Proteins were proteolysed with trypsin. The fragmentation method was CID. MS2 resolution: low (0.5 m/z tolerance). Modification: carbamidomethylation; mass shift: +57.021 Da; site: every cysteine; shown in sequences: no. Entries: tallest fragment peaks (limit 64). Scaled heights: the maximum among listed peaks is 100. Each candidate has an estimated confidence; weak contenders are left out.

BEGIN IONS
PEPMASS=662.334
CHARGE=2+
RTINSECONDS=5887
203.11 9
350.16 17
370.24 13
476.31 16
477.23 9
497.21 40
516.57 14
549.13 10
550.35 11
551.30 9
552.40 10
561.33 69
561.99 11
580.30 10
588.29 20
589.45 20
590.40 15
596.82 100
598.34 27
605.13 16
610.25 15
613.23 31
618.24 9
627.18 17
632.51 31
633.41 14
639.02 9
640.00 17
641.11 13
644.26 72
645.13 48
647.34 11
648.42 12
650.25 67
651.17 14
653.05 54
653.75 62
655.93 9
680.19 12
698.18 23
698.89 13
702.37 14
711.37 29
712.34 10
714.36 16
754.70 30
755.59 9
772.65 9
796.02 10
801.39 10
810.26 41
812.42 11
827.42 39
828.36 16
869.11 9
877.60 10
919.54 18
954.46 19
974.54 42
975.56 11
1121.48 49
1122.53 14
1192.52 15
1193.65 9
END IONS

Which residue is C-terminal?
L/I (leucine or isoleucine).

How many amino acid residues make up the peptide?
Length: 12 residues.

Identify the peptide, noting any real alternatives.
AQGINETLFM(ox)AL, 0.99

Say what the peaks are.
203.11,y2
350.16,y3
370.24,b4
497.21,y4
610.25,y5
613.23,b6
653.75,parent-H2O 2+
711.37,y6
712.34,y6 M+1
714.36,b7
827.42,b8
828.36,b8 M+1
954.46,y8
974.54,b9
975.56,b9 M+1
1121.48,b10
1122.53,b10 M+1
1192.52,b11
1193.65,b11 M+1

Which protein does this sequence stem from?
Transcriptional repressor MprA (mprA, P0ACS1), residues 50 to 61.

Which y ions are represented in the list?
y2, y3, y4, y5, y6 and y8.

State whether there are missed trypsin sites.
Missed cleavages: none.